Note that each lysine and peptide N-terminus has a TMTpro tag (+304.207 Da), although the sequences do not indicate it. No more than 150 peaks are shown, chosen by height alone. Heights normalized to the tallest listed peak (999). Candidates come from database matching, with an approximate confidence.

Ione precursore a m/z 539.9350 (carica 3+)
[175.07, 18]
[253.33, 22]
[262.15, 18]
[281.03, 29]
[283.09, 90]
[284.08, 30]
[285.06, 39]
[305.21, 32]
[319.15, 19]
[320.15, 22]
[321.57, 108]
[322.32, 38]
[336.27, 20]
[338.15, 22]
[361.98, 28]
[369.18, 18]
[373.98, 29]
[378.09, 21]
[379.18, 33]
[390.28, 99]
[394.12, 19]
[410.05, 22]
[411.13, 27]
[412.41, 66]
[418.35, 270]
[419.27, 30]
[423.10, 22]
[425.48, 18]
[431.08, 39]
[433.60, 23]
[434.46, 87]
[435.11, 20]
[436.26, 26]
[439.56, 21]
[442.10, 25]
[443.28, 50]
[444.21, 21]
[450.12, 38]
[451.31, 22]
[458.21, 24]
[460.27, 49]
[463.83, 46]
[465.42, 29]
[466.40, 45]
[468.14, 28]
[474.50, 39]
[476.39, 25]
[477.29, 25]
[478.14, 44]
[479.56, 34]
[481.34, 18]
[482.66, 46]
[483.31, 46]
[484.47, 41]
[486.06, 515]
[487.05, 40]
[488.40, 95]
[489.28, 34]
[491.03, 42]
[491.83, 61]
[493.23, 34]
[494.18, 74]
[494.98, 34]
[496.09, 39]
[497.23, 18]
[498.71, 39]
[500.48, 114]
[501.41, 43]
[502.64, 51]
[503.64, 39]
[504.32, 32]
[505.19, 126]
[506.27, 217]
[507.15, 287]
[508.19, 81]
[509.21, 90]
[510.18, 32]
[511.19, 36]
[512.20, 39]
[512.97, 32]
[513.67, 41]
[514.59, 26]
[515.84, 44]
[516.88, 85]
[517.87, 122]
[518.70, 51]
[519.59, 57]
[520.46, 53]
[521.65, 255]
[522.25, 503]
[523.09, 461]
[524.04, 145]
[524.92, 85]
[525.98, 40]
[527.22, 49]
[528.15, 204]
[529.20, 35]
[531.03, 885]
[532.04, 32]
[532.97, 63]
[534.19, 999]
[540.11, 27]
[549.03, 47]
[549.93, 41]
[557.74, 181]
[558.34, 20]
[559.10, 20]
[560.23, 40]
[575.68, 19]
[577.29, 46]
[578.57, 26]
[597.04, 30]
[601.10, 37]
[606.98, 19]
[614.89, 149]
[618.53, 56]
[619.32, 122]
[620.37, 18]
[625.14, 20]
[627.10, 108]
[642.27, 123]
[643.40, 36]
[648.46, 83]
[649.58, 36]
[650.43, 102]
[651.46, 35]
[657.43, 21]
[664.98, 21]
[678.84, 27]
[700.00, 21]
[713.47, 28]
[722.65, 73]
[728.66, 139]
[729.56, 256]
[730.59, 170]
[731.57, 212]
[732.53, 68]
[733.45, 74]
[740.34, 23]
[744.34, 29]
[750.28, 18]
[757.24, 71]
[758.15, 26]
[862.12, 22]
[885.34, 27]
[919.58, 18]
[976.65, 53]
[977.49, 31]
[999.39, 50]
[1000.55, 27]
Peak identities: y3 +QSR (390.28), y4 +D (505.19), y5 +H (642.27), y5 2+ (321.57), y6 +D (757.24), y7 +Q (885.34), y8 +N (999.39), y8 2+ (500.48), b2 +NS (506.27), b3 +L (619.32), b4 +N (733.45), b7 2+ +QDH (557.74), b8 2+ +D (614.89), precursor-H2O 3+ (534.19), b3 isotope (620.37), y5 isotope (643.40), y6 isotope (758.15), y8 isotope (1000.55)
Peptide call: NSLNQDHDQSR
Conf.: 0.99
Other possibilities: n/a
Mods: only the fixed ones
Molecular formula: C58[13C]7H105N21[15N]2O25
Error: +0.3 ppm
Cleavages seen: 7 of 10
Measured neutral mass: 1616.783 Da

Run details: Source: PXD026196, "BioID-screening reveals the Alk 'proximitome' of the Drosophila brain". Sample from Drosophila melanogaster. Recorded for this sample: material: larval brain; extract: streptavidin pull-down of biotinylated proteins. Protein digestion was performed with trypsin. Mass spectrometer: Orbitrap Fusion Lumos. Fragmentation method: CID. Fragment tolerance: 0.5 m/z.